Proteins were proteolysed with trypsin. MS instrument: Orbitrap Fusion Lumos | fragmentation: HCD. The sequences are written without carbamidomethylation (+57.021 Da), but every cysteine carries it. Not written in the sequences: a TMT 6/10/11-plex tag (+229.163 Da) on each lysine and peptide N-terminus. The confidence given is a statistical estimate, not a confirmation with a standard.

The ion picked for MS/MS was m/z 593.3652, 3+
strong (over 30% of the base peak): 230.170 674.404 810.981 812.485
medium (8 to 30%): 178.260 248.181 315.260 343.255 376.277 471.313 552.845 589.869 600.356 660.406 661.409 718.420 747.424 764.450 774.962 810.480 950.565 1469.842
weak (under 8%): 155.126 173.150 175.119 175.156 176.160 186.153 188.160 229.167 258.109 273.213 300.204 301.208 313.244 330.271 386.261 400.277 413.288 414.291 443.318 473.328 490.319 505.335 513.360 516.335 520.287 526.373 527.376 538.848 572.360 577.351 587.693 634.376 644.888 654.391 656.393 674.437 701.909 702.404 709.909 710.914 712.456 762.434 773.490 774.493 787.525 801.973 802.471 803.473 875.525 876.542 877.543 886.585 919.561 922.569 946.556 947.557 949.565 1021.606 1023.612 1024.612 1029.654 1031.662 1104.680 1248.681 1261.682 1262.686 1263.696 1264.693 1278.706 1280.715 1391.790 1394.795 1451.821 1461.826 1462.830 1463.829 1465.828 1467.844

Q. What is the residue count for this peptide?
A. 9 residues in total.

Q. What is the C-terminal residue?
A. Lysine (K).

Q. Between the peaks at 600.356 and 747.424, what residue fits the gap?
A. The peaks are 147.068 apart, matching phenylalanine (F) with residue mass 147.068.

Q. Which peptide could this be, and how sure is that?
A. IQEFKPSNK, probability 99%

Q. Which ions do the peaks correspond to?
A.
376.277  y1 +K
490.319  y2 +N
577.351  y3 +S
674.404  y4 +P
1031.662  y5 +K
516.335  y5++
589.869  y6++ +F
654.391  y7++ +E
718.420  y8++ +Q
343.255  b1 +I
471.313  b2 +Q
600.356  b3 +E
747.424  b4 +F
1104.680  b5 +K
552.845  b5++
644.888  b7++ +PS
701.909  b8++ +N
656.393  y4-H2O
709.909  y8-NH3++
315.260  a1
443.318  a2
572.360  a3
587.693  p-NH3+++
634.376  int EFK
762.434  int QEFK
230.170  whole tag
702.404  b8++ M+1